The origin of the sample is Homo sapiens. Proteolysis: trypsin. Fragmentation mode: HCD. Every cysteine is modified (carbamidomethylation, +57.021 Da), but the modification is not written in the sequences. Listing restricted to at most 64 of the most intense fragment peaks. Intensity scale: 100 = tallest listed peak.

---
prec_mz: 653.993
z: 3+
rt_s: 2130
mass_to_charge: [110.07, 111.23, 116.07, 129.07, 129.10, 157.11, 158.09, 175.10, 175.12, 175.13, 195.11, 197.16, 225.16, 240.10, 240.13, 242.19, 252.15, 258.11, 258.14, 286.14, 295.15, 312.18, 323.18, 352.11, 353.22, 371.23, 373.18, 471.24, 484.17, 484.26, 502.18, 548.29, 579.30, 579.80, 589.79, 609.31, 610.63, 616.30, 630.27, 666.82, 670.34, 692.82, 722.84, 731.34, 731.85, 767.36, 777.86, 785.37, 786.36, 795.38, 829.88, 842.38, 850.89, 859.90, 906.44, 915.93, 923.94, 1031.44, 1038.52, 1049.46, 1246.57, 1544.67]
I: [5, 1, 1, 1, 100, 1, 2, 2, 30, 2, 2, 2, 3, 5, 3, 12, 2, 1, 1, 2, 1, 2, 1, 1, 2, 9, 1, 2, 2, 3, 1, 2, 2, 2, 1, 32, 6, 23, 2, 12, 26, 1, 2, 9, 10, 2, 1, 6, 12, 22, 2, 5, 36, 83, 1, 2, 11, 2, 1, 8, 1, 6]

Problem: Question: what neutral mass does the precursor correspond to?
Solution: Evaluating 3 × (m/z − 1.00728) gives 1958.957 Da.

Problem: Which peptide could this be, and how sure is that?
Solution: {"IKEQEDYIRDWTAHR": 0.99}

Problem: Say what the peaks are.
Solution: 110.07 = immonium H | 157.11 = y1-H2O+ | 158.09 = y1-NH3+ | 175.12 = y1+ | 225.16 = b2-NH3+ | 240.10 = internal EQ-H2O | 240.13 = internal KE-H2O | 242.19 = b2+ | 258.11 = internal EQ | 258.14 = internal KE | 295.15 = y2-NH3+ | 312.18 = y2+ | 353.22 = b3-H2O+ | 371.23 = b3+ | 471.24 = y7++ | 484.26 = y4+ | 502.18 = internal EQED | 579.30 = b9-H2O++ | 579.80 = b9-NH3++ | 609.31 = y9++ | 616.30 = y14+++ | 666.82 = y10++ | 670.34 = y5+ | 722.84 = y11-NH3++ | 731.34 = y11++ | 731.85 = y11++ iso1 | 767.36 = y6-H2O+ | 785.37 = y6+ | 786.36 = y12-H2O++ | 795.38 = y12++ | 850.89 = y13-H2O++ | 859.90 = y13++ | 923.94 = y14++